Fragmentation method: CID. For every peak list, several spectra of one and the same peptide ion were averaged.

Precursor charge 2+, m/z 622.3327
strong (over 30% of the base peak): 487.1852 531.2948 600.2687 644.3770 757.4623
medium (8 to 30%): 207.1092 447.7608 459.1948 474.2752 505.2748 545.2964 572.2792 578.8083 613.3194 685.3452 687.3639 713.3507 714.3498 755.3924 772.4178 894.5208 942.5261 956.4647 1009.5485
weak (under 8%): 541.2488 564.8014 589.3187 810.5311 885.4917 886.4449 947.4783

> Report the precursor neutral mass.
1242.651 Da, from (m/z − 1.00728) × 2.

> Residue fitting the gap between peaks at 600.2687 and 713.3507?
Taking the difference yields 113.0820, in agreement with leucine or isoleucine (L/I), residue mass 113.0841.

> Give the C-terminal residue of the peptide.
Arginine, R.

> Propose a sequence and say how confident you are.
SFDHILGWLR
Confidence: 99%
Not ruled out: none

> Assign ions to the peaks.
474.2752: y3 +WLR; 531.2948: y4 +G; 644.3770: y5 +L; 757.4623: y6 +I; 894.5208: y7 +H; 447.7608: y7++; 1009.5485: y8 +D; 505.2748: y8++; 578.8083: y9++ +F; 487.1852: b4; 600.2687: b5 +I; 713.3507: b6 +L; 207.1092: a2; 459.1948: a4; 572.2792: a5; 613.3194: parent-H2O++

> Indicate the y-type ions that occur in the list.
y3, y4, y5, y6, y7, y8 and y9.